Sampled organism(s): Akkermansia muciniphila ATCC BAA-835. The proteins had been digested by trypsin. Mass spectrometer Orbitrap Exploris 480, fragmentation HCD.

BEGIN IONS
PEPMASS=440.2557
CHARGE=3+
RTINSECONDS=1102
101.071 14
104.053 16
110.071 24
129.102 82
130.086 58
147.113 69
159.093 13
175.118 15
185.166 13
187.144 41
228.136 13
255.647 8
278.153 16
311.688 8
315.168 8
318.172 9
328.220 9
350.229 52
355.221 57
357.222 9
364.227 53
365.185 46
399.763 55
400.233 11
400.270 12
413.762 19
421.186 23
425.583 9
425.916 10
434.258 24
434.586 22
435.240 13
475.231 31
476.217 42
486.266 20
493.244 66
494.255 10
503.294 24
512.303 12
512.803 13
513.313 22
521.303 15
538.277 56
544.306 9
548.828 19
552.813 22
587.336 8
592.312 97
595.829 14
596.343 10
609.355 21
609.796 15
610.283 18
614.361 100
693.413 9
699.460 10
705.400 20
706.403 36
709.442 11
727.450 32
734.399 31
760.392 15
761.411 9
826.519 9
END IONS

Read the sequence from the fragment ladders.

For the precursor at m/z 440.2557 in charge state 3+, the neutral mass is 1317.745 Da.

The y series goes from the C-terminus, and its starting value is water plus a proton (19.018):
y1 147.113: +128.095 = K
y2 278.153: +131.040 = M
y3 365.185: +87.032 = S
y4 493.244: +128.059 = Q
y5 592.312: +99.068 = V
y6 705.400: +113.088 = L/I
Final y -> MH+: 613.35 = a gap of unknown composition

b series | from N-terminus | start H+ (1.007):
b? 486.266: +485.259 = a gap of unknown composition
b? 614.361: +128.095 = K
b? 727.450: +113.089 = L/I
b? 826.519: +99.069 = V

The steps fix <gap 485.259>KLVQSMK, where a mass stands for residues that they leave open. Mass does not tell L from I, so L stands for either.

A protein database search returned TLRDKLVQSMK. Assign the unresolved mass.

485.259 Da is TLRD, whose residues add up to 485.260.
Its calculated mass is 1317.744 Da, and the precursor gives 1317.745.

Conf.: 0.99
Peak annotations: 101.071 = imm(Q), 104.053 = imm(M), 129.102 = y1-H2O, 130.086 = y1-NH3, 147.113 = y1, 187.144 = a2, 228.136 = VQ internal, 278.153 = y2, 315.168 = VQS internal, 355.221 = b6-H2O^2+, 364.227 = b6^2+, 365.185 = y3, 400.233 = RDK internal, 413.762 = b7^2+, 475.231 = y4-H2O, 476.217 = y4-NH3, 486.266 = b4, 493.244 = y4, 512.303 = b9-H2O^2+, 512.803 = b9-H2O^2+ M+1, 513.313 = LRDK internal, 521.303 = b9^2+, 552.813 = y9^2+, 592.312 = y5, 609.355 = y10^2+, 614.361 = b5, 705.400 = y6, 709.442 = b6-H2O, 727.450 = b6, 826.519 = b7